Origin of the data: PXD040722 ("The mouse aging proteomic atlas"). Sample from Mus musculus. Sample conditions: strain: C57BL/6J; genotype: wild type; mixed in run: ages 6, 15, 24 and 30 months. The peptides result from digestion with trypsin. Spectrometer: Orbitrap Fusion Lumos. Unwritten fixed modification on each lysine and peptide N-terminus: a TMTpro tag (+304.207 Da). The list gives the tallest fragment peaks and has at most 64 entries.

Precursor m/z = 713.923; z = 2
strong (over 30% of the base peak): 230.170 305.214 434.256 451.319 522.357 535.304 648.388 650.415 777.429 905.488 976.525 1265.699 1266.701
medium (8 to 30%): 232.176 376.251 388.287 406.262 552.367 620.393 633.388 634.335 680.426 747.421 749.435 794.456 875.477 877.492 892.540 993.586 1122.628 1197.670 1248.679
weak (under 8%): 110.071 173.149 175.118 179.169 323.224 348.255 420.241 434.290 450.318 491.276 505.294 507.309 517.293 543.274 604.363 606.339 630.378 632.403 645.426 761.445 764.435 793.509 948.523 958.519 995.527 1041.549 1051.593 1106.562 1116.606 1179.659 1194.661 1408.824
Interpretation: ETLEQAK, probability 99%
Modifications: only the fixed ones
Elemental formula: C50[13C]14H109N11[15N]4O20
Backbone bonds with an ion: 6 of 6
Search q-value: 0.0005
Protein: Plectin (Plec, Q9QXS1)
Position in protein: 3376-3382
Taxon: Mus musculus
Order taken from the database: none
Annotated peaks:
| m/z | ion |
|---|---|
| 451.32 | y1 +K |
| 522.36 | y2 +A |
| 650.42 | y3 +Q |
| 892.54 | y5 +LE |
| 993.59 | y6 +T |
| 434.26 | b1 +E |
| 535.30 | b2 +T |
| 648.39 | b3 +L |
| 777.43 | b4 +E |
| 905.49 | b5 +Q |
| 976.53 | b6 +A |
| 434.29 | y1-NH3 |
| 632.40 | y3-H2O |
| 633.39 | y3-NH3 |
| 761.45 | y4-H2O |
| 517.29 | b2-H2O |
| 630.38 | b3-H2O |
| 958.52 | b6-H2O |
| 406.26 | a1 |
| 507.31 | a2 |
| 620.39 | a3 |
| 749.44 | a4 |
| 877.49 | a5 |
| 305.21 | tag ion |